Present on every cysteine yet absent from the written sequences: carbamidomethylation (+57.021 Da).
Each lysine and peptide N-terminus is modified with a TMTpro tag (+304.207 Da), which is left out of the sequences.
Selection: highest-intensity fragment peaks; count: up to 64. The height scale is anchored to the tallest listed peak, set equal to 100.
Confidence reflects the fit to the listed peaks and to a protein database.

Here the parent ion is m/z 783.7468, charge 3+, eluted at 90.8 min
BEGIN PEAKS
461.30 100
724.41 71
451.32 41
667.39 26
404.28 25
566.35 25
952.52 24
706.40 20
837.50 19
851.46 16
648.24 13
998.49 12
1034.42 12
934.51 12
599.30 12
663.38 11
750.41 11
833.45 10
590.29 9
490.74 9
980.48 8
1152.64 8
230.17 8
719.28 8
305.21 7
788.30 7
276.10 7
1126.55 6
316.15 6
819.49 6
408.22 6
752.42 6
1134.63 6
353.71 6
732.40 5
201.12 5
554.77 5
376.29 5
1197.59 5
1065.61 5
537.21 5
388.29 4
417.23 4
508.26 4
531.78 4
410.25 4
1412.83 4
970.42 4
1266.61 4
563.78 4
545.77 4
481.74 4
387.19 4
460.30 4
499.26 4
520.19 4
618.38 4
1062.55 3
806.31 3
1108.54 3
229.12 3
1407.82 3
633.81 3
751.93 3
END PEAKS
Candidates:
1. VGW(ox)STM(ox)QASLDLGTDK, highly likely, 90%
Precursor mass error: +0.3 ppm; Intensity explained: 76%; Bond coverage: 15 of 15; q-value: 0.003; Protein's organism: Homo sapiens
Marked peaks:
461.30	b2
724.41	y4
451.32	y1
667.39	y3
404.28	b1
566.35	y2
952.52	y6
706.40	y4-H2O
837.50	y5
851.46	b5
998.49	b6
934.51	y6-H2O
663.38	b3
750.41	b4
833.45	b5-H2O
980.48	b6-H2O
1152.64	y8
305.21	tag ion
276.10	internal M(ox)Q
1126.55	b7
316.15	internal SLD
819.49	y5-H2O
1134.63	y8-H2O
353.71	y4-H2O²⁺
732.40	b4-H2O
201.12	internal SL
376.29	a1
1197.59	b8
1065.61	y7
410.25	y5-H2O²⁺
1266.61	b9-H2O
387.19	internal ASLD
1062.55	b7-CH4SO
1108.54	b7-H2O
229.12	internal LD

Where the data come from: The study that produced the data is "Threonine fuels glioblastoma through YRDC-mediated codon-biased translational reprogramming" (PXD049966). Derived from Homo sapiens. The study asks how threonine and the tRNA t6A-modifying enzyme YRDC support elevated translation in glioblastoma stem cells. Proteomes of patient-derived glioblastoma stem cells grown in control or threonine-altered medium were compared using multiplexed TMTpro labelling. The sample: strain: GSC456; material: glioblastoma stem cells; health: glioblastoma; fraction: 04. Proteolytic enzyme: trypsin. The peptide ions were fragmented by HCD; the mass spectrometer was Orbitrap Fusion Lumos.